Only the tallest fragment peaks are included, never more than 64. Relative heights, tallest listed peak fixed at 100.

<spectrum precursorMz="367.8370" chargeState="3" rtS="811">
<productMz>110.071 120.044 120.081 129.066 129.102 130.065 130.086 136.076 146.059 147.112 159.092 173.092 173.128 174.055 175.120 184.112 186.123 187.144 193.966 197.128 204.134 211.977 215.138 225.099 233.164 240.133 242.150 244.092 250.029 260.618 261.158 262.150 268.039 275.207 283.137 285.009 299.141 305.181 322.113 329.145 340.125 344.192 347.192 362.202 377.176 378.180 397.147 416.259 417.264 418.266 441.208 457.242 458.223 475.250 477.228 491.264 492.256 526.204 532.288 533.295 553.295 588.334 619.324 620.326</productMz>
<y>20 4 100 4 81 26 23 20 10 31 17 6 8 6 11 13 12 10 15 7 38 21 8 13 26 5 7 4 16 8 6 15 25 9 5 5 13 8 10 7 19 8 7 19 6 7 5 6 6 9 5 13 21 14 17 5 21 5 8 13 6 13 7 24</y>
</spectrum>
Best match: DSHWVDGTGK
ID confidence: high, 99%
Other candidates: -
Modified residues: none | Calculated mass: 1100.4887 Da | Intensity explained: 34%
Matched peaks: 110.071 -> immonium H, 129.102 -> y1-H2O+, 130.086 -> y1-NH3+, 147.112 -> y1+, 159.092 -> immonium W, 173.092 -> y4-NH3++, 186.123 -> y2-H2O+, 204.134 -> y2+, 305.181 -> y3+, 322.113 -> b3-H2O+, 340.125 -> b3+, 344.192 -> y4-H2O+, 362.202 -> y4+, 477.228 -> y5+, 526.204 -> b4+

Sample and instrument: Digestion: trypsin. The spectra come from Q Exactive, and fragmentation was by HCD.